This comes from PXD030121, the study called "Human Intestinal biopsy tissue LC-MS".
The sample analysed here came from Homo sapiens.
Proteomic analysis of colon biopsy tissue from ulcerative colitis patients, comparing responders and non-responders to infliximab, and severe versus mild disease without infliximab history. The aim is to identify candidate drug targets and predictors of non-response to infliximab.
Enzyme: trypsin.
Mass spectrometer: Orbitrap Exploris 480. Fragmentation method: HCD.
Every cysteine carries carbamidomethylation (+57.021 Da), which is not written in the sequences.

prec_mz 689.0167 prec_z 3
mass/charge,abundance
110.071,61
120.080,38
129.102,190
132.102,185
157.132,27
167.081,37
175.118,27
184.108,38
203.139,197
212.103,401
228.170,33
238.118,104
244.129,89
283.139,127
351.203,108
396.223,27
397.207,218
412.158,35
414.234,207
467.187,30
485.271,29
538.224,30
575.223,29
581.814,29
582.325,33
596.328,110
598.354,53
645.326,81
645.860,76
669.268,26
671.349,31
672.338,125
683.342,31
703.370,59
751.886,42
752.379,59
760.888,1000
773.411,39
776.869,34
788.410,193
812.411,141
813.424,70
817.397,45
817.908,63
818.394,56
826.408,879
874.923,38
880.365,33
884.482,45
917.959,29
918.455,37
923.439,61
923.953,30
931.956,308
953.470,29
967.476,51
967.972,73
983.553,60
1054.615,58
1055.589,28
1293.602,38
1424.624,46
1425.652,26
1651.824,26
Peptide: KVADALTNAVAHVDDMPNAL
Confidence: confident
Elemental formula: C88H145N25O30S; Monoisotopic mass: 2064.0310 Da; Mass error: -1.3 ppm; Share of listed intensity explained: 69%; Cleavages seen: 13 of 19; Protein match: Hemoglobin subunit alpha (HBA1, P69905); Taxon: Homo sapiens; Cleavage: one end was not made by the enzyme; Order not fixed by the main ion series: K1-V2, A3-D4, T7-A9, A11-H12, P17-N18
Fragment annotation: 132.102 y(1) +L, 203.139 y(2) +A, 228.170 b(2) +KV, 414.234 b(4) +AD, 485.271 b(5) +A, 598.354 b(6) +L, 884.482 b(9) +TNA, 983.553 b(10) +V, 596.328 b(12)++ +AH, 645.860 b(13)++ +V, 703.370 b(14)++ +D, 760.888 b(15)++ +D, 826.408 b(16)++ +M, 931.956 b(18)++ +PN, 967.476 b(19)++ +A, 396.223 b(4)-H2O, 397.207 b(4)-NH3, 751.886 b(15)-H2O++, 752.379 b(15)-NH3++, 817.397 b(16)-H2O++, 923.439 b(18)-NH3++, 683.342 p-NH3+++, 184.108 int(PN-CO), 212.103 int(PN), 283.139 int(PNA), 467.187 int(HVDD), 110.071 Imm-H, 967.972 b(19)++ iso1